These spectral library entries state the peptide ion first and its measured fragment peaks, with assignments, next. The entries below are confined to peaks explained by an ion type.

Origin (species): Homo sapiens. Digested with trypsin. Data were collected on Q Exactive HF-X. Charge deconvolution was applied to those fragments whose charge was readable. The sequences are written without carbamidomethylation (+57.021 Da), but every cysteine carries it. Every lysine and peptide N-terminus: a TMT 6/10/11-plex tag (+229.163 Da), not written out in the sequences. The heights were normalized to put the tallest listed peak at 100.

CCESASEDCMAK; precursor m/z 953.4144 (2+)
230.17	100	intact tag
362.21	25	a1
376.28	47	y1
390.20	34	b1
447.31	34	y2
522.24	4	a2
550.23	12	b2
578.35	13	y3
651.28	18	a3
679.27	27	b3
738.31	3	a4
738.38	59	y4
766.31	19	b4
809.35	6	a5
837.34	24	b5
853.41	20	y5
924.37	4	b6
982.45	4	y6
1053.42	12	b7
1069.49	20	y7
1140.52	10	y8
1168.44	46	b8
1227.55	13	y9
1300.48	6	a9
1328.47	14	b9
1516.63	9	y11
Probability: 99%

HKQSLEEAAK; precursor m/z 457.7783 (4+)
101.07	2	immonium Q
102.05	18	immonium E
110.07	3	immonium H
115.09	4	internal AA-CO
143.08	3	internal AA
173.09	2	internal EA-CO
173.13	3	internal SL-CO
183.08	1	internal EA-H2O
184.12	7	b1++
201.09	2	internal EA
201.12	1	internal SL
224.16	3	y2++
230.17	35	intact tag
241.08	5	internal EE-H2O
259.09	4	internal EE
367.23	6	b1
376.28	65	y1
447.31	65	y2
517.83	3	b5-H2O++
518.35	31	y3
629.38	6	y4-H2O
646.87	1	b7-H2O++
647.39	14	y4
696.49	5	a2
724.49	27	b2
758.42	2	y5-H2O
776.43	5	y5
824.55	19	a3
852.55	47	b3
911.58	33	a4
921.57	55	b4-H2O
939.58	100	b4
1024.67	40	a5
1052.66	36	b5
1153.71	21	a6
1181.71	60	b6
1282.75	15	a7
1310.75	32	b7
1353.79	1	a8
1381.78	3	b8
Probability: 99%

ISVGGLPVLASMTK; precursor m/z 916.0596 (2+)
228.13	3	internal GGL
230.17	100	intact tag
310.21	2	internal LPV
315.26	12	a1
343.25	17	b1
376.28	39	y1
430.29	13	b2
477.32	10	y2
501.36	4	a3
529.35	4	b3
586.37	7	b4
608.36	5	y3
643.40	18	b5
695.39	8	y4
728.49	12	a6
756.48	20	b6
766.43	9	y5
879.52	5	y6
952.60	5	b8
1065.68	3	b9
1075.64	19	y8
1488.86	6	y13
Probability: 99%

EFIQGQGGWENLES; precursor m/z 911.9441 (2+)
101.07	6	immonium Q
102.05	7	immonium E
106.05	5	y1
120.08	6	immonium F
159.09	100	immonium W
186.09	8	internal QG
200.14	18	internal NL-CO
215.14	10	internal LE-CO
216.11	7	internal GW-CO
217.08	30	y2-H2O
226.08	10	internal EN-H2O
228.13	17	internal NL
230.17	38	intact tag
235.09	5	y2
243.11	3	internal GQG
243.13	14	internal LE
244.09	15	internal EN
244.11	18	internal GW
301.13	11	internal GGW
316.13	9	internal WE
331.22	6	a1
339.17	9	internal ENL-H2O
357.18	16	internal ENL
359.21	35	b1
412.16	6	internal WEN-H2O
430.17	14	internal WEN
478.29	10	a2
506.28	71	b2
591.37	16	a3
619.36	83	b3
719.43	11	a4
747.42	95	b4
804.45	32	b5
904.51	22	a6
915.47	3	b6-NH3
932.50	56	b6
972.50	3	b7-NH3
989.52	52	b7
1018.55	2	a8
1029.52	12	b8-NH3
1046.55	81	b8
1204.63	19	a9
1232.63	17	b9
1333.67	2	a10
1343.66	5	b10-H2O
1361.67	25	b10
1457.69	6	b11-H2O
1475.71	7	b11
1588.79	7	b12
Probability: 99%

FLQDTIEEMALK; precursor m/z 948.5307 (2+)
102.05	3	immonium E
120.08	22	immonium F
230.17	100	intact tag
349.24	11	a1
376.28	37	y1
377.24	25	b1
462.33	3	a2
489.36	13	y2
490.32	12	b2
560.40	9	y3
590.39	2	a3
618.38	9	b3
691.44	7	y4
733.41	28	b4
820.48	5	y5
834.46	9	b5
1062.61	3	y7
1076.58	8	b7
1163.66	12	y8
1177.63	2	a8
1205.62	13	b8
1278.68	5	y9
1336.66	7	b9
1406.74	4	y10
1407.70	7	b10
1519.82	3	y11
1520.79	3	b11
1896.06	79	p
Probability: 99%